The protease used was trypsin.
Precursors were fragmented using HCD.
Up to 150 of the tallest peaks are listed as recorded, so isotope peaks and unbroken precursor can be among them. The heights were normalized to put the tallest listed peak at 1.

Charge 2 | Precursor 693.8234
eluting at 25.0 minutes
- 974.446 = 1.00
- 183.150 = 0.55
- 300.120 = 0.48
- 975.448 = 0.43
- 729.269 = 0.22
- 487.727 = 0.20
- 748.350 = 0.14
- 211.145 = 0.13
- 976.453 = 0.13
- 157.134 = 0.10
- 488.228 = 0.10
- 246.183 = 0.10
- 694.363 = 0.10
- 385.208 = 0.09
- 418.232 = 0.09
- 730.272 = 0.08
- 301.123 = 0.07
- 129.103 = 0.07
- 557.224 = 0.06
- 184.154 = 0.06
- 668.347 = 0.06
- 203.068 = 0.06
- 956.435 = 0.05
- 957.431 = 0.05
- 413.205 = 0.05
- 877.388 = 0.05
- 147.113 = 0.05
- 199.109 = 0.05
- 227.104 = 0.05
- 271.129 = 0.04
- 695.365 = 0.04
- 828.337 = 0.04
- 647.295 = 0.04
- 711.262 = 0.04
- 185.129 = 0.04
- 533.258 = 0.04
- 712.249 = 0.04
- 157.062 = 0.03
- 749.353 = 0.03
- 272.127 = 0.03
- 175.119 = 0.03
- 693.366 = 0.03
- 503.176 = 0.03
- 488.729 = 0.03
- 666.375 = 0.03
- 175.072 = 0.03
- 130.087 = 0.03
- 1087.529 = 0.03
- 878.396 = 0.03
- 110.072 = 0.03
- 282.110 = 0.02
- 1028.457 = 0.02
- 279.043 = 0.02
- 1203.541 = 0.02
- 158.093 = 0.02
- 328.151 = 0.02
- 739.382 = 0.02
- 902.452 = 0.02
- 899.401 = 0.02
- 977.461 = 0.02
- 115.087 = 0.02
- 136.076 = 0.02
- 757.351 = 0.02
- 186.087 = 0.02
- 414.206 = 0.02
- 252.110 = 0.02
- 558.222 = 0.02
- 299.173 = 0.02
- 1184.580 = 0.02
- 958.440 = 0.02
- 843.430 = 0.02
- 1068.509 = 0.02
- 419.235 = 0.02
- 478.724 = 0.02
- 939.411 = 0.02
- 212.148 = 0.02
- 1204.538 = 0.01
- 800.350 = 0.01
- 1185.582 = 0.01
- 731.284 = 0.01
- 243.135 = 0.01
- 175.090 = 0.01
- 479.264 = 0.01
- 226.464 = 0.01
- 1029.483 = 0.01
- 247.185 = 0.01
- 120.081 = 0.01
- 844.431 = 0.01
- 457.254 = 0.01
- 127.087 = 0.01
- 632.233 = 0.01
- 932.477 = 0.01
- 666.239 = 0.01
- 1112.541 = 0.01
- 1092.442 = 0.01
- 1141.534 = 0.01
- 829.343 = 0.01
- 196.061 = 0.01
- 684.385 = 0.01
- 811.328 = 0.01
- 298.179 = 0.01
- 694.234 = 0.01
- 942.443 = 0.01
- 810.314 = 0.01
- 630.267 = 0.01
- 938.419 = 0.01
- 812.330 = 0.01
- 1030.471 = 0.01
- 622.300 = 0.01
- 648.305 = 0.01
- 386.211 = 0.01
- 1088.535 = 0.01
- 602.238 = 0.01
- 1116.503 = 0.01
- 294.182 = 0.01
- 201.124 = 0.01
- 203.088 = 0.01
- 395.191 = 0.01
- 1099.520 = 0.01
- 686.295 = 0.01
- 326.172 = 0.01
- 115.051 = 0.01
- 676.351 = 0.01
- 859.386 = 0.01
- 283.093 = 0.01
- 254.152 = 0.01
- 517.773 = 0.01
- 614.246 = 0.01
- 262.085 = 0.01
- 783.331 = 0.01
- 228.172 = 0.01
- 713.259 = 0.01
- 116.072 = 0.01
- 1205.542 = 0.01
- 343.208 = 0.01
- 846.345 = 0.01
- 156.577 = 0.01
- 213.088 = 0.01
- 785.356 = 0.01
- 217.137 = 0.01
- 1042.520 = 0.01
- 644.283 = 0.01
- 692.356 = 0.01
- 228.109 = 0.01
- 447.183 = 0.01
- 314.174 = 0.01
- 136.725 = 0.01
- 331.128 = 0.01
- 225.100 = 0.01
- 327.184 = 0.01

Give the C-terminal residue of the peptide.
Lysine, i.e. K.

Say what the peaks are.
| m/z | ion |
|---|---|
| 147.113 | y(1) |
| 246.183 | y(2) |
| 418.232 | y(4) |
| 533.258 | y(5) |
| 647.295 | y(6) |
| 748.350 | y(7) |
| 877.388 | y(8) |
| 974.446 | y(9) |
| 487.727 | y(9) 2+ |
| 1087.529 | y(10) |
| 1184.580 | y(11) |
| 203.068 | b(2) |
| 300.120 | b(3) |
| 413.205 | b(4) |
| 129.103 | y(1)-H2O |
| 130.087 | y(1)-NH3 |
| 228.172 | y(2)-H2O |
| 859.386 | y(8)-H2O |
| 956.435 | y(9)-H2O |
| 478.724 | y(9)-H2O 2+ |
| 282.110 | b(3)-H2O |
| 395.191 | b(4)-H2O |
| 175.072 | a(2) |
| 272.127 | a(3) |
| 385.208 | a(4) |
| 183.150 | int PI-CO |
| 199.109 | int PE-CO |
| 211.145 | int PI |
| 213.088 | int DP |
| 227.104 | int PE |
| 326.172 | int DPI |
| 328.151 | int PET |
| 331.128 | int TND |
| 557.224 | int PETND |
| 614.246 | int PETNDG |
| 184.154 | int PI-CO 13C |
| 212.148 | int PI 13C |
| 228.109 | int PE 13C |
| 247.185 | y(2) 13C |
| 301.123 | b(3) 13C |
| 386.211 | a(4) 13C |
| 414.206 | b(4) 13C |
| 419.235 | y(4) 13C |
| 488.228 | y(9) 2+ 13C |
| 488.729 | y(9) 2+ 13C2 |
| 558.222 | int PETND 13C |
| 749.353 | y(7) 13C |
| 878.396 | y(8) 13C |
| 957.431 | y(9)-H2O 13C |
| 958.440 | y(9)-H2O 13C2 |
| 975.448 | y(9) 13C |
| 976.453 | y(9) 13C2 |
| 977.461 | y(9) 13C3 |
| 1088.535 | y(10) 13C |
| 1185.582 | y(11) 13C |

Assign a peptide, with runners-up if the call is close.
SDPIPETNDGDVK
Probability correct: 99%